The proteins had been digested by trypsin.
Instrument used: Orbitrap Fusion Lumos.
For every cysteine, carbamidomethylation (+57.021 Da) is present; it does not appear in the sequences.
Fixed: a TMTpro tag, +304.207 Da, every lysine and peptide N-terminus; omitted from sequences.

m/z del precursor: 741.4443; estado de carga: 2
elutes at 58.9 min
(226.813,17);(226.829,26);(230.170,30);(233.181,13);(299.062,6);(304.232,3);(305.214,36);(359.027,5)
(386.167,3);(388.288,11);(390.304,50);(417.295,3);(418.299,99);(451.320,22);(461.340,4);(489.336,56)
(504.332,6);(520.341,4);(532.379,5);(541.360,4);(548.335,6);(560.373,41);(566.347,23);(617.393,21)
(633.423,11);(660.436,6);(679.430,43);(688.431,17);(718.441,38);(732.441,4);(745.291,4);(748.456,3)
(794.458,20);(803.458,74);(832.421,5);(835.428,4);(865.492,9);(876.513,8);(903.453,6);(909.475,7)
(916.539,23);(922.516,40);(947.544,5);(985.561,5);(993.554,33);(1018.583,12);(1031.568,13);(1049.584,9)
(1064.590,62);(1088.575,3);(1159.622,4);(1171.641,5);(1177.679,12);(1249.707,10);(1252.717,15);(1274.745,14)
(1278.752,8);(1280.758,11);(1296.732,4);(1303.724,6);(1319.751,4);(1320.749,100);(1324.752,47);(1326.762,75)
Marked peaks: 451.320 -> y(1) +K, 566.347 -> y(2) +S(+27.99), 679.430 -> y(3) +I, 794.458 -> y(4) +D, 865.492 -> y(5) +A, 922.516 -> y(6) +G, 993.554 -> y(7) +A, 1064.590 -> y(8) +A, 418.299 -> b(1) +I, 489.336 -> b(2) +A, 560.373 -> b(3) +A, 617.393 -> b(4) +G, 688.431 -> b(5) +A, 803.458 -> b(6) +D, 916.539 -> b(7) +I, 1031.568 -> b(8) +S(+27.99), 548.335 -> y(2)-H2O, 390.304 -> a(1), 461.340 -> a(2), 532.379 -> a(3), 660.436 -> a(5), 732.441 -> prec-H2O++, 305.214 -> cleaved tag
Best hit: IAAGADIS(+27.99)K
How sure: highly likely
Formula: C53[13C]14H114N12[15N]4O20; Theoretical neutral mass: 1480.8746 Da; Bonds covered: 8 of 8; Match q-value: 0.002; Order not shown by the fragments: none